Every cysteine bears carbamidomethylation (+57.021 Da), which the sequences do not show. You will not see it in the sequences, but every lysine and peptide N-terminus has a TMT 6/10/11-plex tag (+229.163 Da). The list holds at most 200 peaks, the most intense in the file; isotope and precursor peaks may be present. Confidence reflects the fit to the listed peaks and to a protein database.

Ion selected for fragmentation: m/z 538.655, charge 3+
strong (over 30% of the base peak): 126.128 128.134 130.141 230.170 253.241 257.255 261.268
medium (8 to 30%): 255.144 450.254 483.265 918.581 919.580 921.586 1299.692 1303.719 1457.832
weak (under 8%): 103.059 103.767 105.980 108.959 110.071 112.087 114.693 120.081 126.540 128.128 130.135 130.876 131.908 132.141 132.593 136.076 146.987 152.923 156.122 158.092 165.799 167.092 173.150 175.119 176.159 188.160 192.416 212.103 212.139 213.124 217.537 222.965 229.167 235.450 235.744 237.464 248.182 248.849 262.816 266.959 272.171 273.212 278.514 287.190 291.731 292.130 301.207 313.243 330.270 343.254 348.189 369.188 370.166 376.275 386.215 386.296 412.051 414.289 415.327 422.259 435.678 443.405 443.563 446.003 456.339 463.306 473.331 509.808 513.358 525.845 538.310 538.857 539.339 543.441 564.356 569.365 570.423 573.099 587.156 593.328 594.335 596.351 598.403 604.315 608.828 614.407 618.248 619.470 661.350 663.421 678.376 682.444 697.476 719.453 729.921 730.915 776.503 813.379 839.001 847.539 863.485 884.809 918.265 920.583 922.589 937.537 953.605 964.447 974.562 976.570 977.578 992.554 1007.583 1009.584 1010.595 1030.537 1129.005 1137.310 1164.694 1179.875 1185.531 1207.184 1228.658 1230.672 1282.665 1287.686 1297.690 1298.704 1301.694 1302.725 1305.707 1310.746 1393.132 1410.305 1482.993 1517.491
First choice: GYPNKLPNPR
How sure: high
Next best: none found
PTMs: only the fixed ones; Chemical formula: C68[13C]8H122N18[15N]2O18; Share of listed intensity explained: 29%; Cleavages seen: 8 of 9; From protein: Peroxidase (MGAL_10B059459, A0A8B6GSJ9); Protein's organism: Mytilus galloprovincialis; Neutral mass: 1612.943 Da; Order taken from the database: P3-N4
Labelled peaks: immonium R-NH3 (112.087) | reporter ion (126.128) | reporter ion (128.128) | reporter ion (128.134) | reporter ion (130.135) | reporter ion (130.141) | immonium Y (136.076) | y1-NH3 (158.092) | y1 (175.119) | intact tag (230.170) | y2-NH3 (255.144) | y2 (272.171) | b1 (287.190) | y3-NH3 (369.188) | y3 (386.215) | a2 (422.259) | b2 (450.254) | y4 (483.265) | b5^2 (509.808) | y5 (596.351) | b4 (661.350) | y6 (953.605) | y8 (1164.694) | y9-NH3 (1310.746)

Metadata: Sampled organism(s): Mytilus galloprovincialis. enzyme=trypsin. Spectra from LTQ Orbitrap Elite.